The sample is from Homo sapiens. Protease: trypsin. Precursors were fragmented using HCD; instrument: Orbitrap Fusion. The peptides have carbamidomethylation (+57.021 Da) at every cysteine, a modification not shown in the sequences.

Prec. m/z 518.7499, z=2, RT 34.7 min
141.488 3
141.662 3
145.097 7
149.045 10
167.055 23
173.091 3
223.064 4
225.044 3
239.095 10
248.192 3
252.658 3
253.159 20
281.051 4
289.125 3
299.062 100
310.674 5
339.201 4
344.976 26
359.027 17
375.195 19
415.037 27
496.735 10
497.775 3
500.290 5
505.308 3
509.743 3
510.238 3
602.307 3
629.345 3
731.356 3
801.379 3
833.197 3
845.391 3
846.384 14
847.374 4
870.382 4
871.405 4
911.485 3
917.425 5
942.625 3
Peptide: TADEDR(+10)GPR(+10) [0.99]
Mods: a heavy SILAC label on R6 and a heavy SILAC label on R9
Elemental formula: C27[13C]12H65N7[15N]8O17
Mass error: +0.4 ppm
Intensity explained: 25%
Bond coverage: 5 of 8
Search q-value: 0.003
Protein match: Eukaryotic translation initiation factor 3 subunit A (EIF3A, Q14152)
Position in protein: 1031-1039
Species: Homo sapiens
Neutral mass: 1035.485 Da
Peak annotations:
145.097 a2
173.091 b2
253.159 y4++
310.674 y5++
339.201 y3
375.195 y6++
505.308 y4
509.743 precursor-H2O++
510.238 precursor-NH3++
731.356 y6-H2O
846.384 y7-H2O
847.374 y7-NH3
917.425 y8-H2O